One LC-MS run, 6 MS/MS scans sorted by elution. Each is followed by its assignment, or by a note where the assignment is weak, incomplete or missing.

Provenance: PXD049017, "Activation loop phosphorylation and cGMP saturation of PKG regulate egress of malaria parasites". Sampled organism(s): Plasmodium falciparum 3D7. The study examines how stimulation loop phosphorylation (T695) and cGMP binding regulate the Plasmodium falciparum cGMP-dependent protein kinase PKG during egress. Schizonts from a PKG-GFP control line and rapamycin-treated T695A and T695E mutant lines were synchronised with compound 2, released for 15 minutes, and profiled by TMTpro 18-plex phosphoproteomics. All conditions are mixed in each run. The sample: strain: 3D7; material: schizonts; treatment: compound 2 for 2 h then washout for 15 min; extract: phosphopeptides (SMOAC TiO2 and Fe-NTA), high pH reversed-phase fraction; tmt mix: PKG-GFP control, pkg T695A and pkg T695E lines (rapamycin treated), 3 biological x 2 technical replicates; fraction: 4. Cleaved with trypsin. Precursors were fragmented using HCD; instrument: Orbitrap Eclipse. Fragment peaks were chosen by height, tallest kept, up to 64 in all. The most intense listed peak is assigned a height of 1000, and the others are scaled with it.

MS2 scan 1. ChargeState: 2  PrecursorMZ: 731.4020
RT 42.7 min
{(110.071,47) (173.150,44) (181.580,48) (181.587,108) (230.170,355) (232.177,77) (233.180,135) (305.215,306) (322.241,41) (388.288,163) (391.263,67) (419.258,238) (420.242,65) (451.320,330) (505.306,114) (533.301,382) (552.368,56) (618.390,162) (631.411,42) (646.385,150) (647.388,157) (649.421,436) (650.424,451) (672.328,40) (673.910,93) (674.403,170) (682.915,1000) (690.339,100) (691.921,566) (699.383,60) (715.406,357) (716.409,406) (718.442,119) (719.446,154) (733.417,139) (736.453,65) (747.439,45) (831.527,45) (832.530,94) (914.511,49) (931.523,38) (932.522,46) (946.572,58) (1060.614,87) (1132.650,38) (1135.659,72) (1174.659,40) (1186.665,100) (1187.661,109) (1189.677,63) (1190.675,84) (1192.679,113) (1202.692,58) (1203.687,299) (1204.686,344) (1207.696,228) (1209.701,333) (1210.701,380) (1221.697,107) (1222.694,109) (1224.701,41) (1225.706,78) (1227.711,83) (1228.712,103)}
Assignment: (+304.21)-NNIS(+79.97)PTK(+304.21)
Probability correct: 0.99
Not ruled out: none found
Monoisotopic mass: 1460.7885 Da
Error: +0.6 ppm
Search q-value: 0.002
Order taken from the database: none
Peak identities:
  305.215 cleaved tag
  391.263 a1
  419.258 b1
  451.320 y1
  505.306 a2
  533.301 b2
  552.368 y2
  618.390 a3
  631.411 y3-H2O
  646.385 b3
  649.421 y3
  715.406 b4-H3PO4
  718.442 y4-H3PO4
  831.527 y5-H3PO4

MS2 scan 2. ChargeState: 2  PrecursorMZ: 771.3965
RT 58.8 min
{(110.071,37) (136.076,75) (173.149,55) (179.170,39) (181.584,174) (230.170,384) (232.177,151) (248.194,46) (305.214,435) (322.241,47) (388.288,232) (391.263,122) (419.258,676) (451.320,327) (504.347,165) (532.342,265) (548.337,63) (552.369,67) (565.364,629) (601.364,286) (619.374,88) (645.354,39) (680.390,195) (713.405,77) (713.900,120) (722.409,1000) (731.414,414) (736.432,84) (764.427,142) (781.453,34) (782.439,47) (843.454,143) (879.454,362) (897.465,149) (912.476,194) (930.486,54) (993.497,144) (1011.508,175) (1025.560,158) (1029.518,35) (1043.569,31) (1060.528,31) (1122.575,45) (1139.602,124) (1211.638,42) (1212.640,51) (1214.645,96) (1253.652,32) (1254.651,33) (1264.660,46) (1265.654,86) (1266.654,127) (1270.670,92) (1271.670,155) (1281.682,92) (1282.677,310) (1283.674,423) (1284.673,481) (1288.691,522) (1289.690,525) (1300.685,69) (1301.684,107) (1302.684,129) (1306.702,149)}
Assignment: (+304.21)-NLS(+79.97)YDNK(+304.21)
Probability correct: 0.50
Not ruled out: (+304.21)-NIS(+79.97)YDNK(+304.21) [0.50]
Leucine and isoleucine cannot be told apart here.
Peak identities (first sequence):
  136.076 Y immonium
  305.214 cleaved tag
  391.263 a1
  419.258 b1
  451.320 y1
  504.347 a2
  532.342 b2
  548.337 y2-NH3
  565.364 y2
  601.364 b3-H3PO4
  680.390 y3
  722.409 precursor-H3PO4^2+
  764.427 b4-H3PO4
  843.454 y4
  879.454 b5-H3PO4
  912.476 y5-H3PO4
  993.497 b6-H3PO4
  1025.560 y6-H3PO4

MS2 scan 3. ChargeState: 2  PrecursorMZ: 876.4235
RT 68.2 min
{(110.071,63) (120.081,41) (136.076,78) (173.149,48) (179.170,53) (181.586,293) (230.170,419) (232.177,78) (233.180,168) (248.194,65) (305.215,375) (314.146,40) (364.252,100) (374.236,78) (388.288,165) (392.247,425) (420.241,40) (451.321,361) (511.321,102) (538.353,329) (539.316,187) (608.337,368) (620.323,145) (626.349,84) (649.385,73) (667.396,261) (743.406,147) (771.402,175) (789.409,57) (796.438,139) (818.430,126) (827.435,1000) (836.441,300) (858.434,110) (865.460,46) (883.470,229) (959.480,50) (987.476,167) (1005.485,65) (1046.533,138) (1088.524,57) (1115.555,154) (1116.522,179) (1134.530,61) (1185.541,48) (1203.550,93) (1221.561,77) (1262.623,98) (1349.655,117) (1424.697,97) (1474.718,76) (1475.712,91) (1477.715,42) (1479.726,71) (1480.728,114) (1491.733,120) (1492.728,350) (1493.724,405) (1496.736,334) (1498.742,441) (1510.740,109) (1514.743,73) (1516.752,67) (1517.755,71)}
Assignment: (+304.21)-SFS(+79.97)YSEESK(+304.21)
Probability correct: 0.70
Not ruled out: (+304.21)-SFSYS(+79.97)EESK(+304.21) [0.25]
The peaks do not settle the modification site.
Peak identities (first sequence):
  120.081 F immonium
  136.076 Y immonium
  305.215 cleaved tag
  364.252 a1
  392.247 b1
  451.321 y1
  511.321 a2
  538.353 y2
  539.316 b2
  608.337 b3-H3PO4
  649.385 y3-H2O
  667.396 y3
  771.402 b4-H3PO4
  796.438 y4
  827.435 precursor-H3PO4^2+
  858.434 b5-H3PO4
  865.460 y5-H2O
  883.470 y5
  987.476 b6-H3PO4
  1046.533 y6
  1115.555 y7-H3PO4
  1116.522 b7-H3PO4
  1203.550 b8-H3PO4
  1262.623 y8-H3PO4

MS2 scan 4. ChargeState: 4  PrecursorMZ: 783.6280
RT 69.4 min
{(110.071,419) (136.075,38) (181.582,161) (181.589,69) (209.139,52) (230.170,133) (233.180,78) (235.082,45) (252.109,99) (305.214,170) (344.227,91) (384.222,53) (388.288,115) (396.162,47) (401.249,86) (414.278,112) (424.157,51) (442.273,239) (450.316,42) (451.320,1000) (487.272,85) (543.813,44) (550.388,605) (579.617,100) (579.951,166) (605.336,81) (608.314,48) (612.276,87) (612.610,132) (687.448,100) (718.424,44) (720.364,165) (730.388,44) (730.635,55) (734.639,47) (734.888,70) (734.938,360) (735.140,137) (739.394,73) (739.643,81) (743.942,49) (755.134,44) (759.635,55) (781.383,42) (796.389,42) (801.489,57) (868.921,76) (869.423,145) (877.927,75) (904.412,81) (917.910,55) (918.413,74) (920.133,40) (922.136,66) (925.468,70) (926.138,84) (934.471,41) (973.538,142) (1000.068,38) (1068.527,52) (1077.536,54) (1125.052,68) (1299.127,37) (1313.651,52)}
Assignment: (+304.21)-HYDS(+79.97)DK(+304.21)S(+79.97)SEDIIGDNHVK(+304.21)
Probability correct: 0.45
Not ruled out: (+304.21)-HYDS(+79.97)DK(+304.21)SS(+79.97)EDIIGDNHVK(+304.21) [0.35]; (+304.21)-HYDSDK(+304.21)S(+79.97)S(+79.97)EDIIGDNHVK(+304.21) [0.20]
The peaks do not settle the modification site.
Peak identities (first sequence):
  110.071 H immonium
  136.075 Y immonium
  252.109 int(NH)
  305.214 cleaved tag
  344.227 y3^2+
  401.249 y4^2+
  414.278 a1
  424.157 int(GDNH)
  442.273 b1
  451.320 y1
  487.272 y6^2+
  543.813 y7^2+
  550.388 y2
  605.336 b2
  687.448 y3
  720.364 b3
  801.489 y4
  904.412 b5-H3PO4
  917.910 b10-H3PO4^2+
  918.413 b10-H3PO4^2+ 13C
  973.538 y6

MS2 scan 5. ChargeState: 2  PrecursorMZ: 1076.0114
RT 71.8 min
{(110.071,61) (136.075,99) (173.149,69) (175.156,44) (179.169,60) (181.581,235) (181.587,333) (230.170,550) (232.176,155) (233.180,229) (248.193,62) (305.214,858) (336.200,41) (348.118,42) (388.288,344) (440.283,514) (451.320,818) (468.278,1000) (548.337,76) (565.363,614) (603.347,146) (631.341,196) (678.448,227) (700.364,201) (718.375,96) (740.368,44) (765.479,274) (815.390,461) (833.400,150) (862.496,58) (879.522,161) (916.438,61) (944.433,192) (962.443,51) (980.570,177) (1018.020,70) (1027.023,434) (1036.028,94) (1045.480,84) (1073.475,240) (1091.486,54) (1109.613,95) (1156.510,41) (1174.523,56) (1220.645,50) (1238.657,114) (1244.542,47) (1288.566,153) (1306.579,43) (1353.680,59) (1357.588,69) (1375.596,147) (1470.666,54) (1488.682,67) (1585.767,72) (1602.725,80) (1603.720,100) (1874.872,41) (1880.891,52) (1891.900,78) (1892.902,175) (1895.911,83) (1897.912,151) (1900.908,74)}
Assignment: (+304.21)-YYS(+79.97)DEETNSLNK(+304.21)
Probability correct: 0.99
Not ruled out: none found
Monoisotopic mass: 2150.0066 Da
Error: +0.8 ppm
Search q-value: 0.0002
Order taken from the database: none
Peak identities:
  136.075 Y immonium
  305.214 cleaved tag
  440.283 a1
  451.320 y1
  468.278 b1
  548.337 y2-NH3
  565.363 y2
  603.347 a2
  631.341 b2
  678.448 y3
  700.364 b3-H3PO4
  765.479 y4
  815.390 b4-H3PO4
  862.496 y5-NH3
  879.522 y5
  944.433 b5-H3PO4
  980.570 y6
  1027.023 precursor-H3PO4^2+
  1073.475 b6-H3PO4
  1109.613 y7
  1174.523 b7-H3PO4
  1220.645 y8-H2O
  1238.657 y8
  1288.566 b8-H3PO4
  1353.680 y9
  1375.596 b9-H3PO4
  1488.682 b10-H3PO4
  1585.767 y11-H3PO4
  1602.725 b11-H3PO4
  1603.720 b11-H3PO4 13C

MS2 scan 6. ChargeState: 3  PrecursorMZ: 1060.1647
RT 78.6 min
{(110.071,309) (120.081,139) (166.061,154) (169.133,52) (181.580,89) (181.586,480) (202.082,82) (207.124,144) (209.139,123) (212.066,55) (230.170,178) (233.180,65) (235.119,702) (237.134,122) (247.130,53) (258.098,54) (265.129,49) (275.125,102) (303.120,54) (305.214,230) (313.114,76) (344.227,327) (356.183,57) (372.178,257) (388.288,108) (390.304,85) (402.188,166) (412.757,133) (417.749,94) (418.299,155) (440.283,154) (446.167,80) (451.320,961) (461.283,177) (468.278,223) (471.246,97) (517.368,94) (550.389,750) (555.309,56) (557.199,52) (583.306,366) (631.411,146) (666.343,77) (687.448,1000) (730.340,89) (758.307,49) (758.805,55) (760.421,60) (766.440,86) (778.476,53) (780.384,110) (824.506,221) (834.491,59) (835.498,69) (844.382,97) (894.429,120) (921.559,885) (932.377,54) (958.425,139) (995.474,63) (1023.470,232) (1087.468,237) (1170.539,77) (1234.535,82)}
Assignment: (+304.21)-YDM(+15.99)NNEFS(+79.97)NDENSALIPHHVK(+304.21)
Probability correct: 0.55
Not ruled out: (+304.21)-YDM(+15.99)NNEFSNDENS(+79.97)ALIPHHVK(+304.21) [0.45]
The peaks do not settle the modification site.
Peak identities (first sequence):
  110.071 H immonium
  120.081 F immonium
  202.082 int(NS)
  207.124 int(PH-CO)
  209.139 int(HV-CO)
  235.119 int(PH)
  237.134 int(HV)
  247.130 int(HH-CO)
  275.125 int(HH)
  305.214 cleaved tag
  344.227 y3^2+
  372.178 int(PHH)
  412.757 y4^2+
  440.283 a1
  451.320 y1
  461.283 y5^2+
  468.278 b1
  471.246 int(PHHV)
  550.389 y2
  555.309 a2
  583.306 b2
  666.343 b3-CH4SO
  687.448 y3
  730.340 b3
  780.384 b4-CH4SO
  824.506 y4
  844.382 b4
  894.429 b5-CH4SO
  921.559 y5
  958.425 b5
  1023.470 b6-CH4SO
  1087.468 b6
  1170.539 b7-CH4SO
  1234.535 b7